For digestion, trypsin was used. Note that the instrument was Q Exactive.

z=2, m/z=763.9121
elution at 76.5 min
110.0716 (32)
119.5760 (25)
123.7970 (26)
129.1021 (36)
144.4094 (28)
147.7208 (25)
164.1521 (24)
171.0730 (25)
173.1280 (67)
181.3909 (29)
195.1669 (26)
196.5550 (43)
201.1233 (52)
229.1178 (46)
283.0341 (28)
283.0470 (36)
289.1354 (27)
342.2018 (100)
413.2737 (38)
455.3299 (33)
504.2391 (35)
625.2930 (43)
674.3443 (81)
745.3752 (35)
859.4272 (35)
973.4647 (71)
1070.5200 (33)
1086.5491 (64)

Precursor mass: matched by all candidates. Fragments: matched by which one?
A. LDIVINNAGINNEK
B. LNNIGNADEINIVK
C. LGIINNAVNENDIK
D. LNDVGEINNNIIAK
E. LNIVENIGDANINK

Best fit: A

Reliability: confident, 99%
Peak annotations:
129.10 y1-H2O
201.12 a2
229.12 b2
342.20 b3
504.24 y4
674.34 y6
745.38 y7
859.43 y8
973.46 y9
1086.55 y10